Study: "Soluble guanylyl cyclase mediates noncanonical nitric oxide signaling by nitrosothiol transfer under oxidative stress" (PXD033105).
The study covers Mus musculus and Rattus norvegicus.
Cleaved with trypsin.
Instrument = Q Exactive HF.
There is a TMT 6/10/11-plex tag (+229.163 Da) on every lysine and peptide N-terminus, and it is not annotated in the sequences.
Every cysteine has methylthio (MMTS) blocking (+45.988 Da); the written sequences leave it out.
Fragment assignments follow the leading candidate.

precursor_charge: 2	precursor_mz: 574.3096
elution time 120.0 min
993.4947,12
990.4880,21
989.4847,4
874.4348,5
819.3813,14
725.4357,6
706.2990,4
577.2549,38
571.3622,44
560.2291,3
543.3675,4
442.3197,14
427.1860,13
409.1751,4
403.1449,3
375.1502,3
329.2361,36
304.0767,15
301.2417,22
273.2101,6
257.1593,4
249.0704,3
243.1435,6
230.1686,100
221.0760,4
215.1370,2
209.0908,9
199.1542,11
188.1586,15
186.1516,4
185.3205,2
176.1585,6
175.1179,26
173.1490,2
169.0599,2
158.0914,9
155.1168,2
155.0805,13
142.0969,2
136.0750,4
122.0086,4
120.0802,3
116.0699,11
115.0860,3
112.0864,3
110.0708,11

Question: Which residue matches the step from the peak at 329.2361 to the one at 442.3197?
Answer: The distance between the peaks is 113.0836, which fits the residue mass of leucine or isoleucine (L/I), 113.0841.

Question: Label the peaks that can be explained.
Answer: 112.0864 = immonium R-NH3; 155.0805 = int PG; 158.0914 = y1-NH3; 175.1179 = y1; 221.0760 = int CV-CO; 230.1686 = whole tag; 249.0704 = int CV; 257.1593 = y2-NH3; 301.2417 = a1; 304.0767 = int PGC; 329.2361 = b1; 403.1449 = int PGCV; 442.3197 = b2; 543.3675 = a3; 560.2291 = y5-NH3; 571.3622 = b3; 577.2549 = y5; 706.2990 = y6; 725.4357 = b5; 819.3813 = y7; 874.4348 = b6

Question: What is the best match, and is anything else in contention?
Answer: VIEPGCVR
Match confidence: 99%
Next best: -